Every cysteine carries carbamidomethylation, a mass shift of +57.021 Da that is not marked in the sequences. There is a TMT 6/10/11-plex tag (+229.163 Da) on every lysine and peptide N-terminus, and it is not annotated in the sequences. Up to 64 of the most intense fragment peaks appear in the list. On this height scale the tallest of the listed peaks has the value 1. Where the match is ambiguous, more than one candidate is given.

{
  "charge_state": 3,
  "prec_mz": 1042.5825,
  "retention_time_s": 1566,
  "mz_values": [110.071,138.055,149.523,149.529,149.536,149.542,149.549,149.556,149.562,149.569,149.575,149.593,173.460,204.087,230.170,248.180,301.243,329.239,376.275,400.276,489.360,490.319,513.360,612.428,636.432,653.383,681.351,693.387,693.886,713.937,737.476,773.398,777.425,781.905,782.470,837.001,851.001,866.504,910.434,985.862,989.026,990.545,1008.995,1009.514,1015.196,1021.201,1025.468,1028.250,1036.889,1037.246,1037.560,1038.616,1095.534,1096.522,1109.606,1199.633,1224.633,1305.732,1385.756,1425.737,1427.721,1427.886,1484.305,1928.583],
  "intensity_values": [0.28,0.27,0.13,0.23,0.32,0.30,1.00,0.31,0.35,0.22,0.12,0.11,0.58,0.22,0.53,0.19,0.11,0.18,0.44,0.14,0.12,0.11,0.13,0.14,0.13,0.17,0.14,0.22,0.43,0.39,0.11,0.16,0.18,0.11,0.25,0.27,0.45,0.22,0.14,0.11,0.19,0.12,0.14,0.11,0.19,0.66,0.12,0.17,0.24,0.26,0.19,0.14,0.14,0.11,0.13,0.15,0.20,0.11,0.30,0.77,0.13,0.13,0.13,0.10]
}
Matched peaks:
- y1 +K, 376.28
- y2 +N, 490.32
- y3 +Y, 653.38
- y7, 1199.63
- y9 +PE, 1425.74
- y10++ +H, 781.91
- b1 +V, 329.24
- b2 +A, 400.28
- b3 +L, 513.36
- b9++, 713.94
- b10++ +H, 782.47
- b11++ +H, 851.00
- a1, 301.24
- imm(H), 110.07
- tag ion, 230.17
Top hit: VALQAEKLDHHPEWFNVYNK, 0.90
Elemental formula: C137[13C]12H224N33[15N]3O37
Share of listed intensity explained: 28%
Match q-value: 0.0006
Protein's organism: Homo sapiens

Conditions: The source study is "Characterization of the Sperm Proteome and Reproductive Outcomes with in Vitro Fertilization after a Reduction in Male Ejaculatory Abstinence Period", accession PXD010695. Sample species: Homo sapiens. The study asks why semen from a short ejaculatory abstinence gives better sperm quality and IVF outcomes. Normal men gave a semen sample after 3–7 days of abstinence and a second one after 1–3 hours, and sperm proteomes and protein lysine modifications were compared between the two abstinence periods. Protein cleavage by trypsin. Note that the data were acquired on Orbitrap Fusion with HCD fragmentation.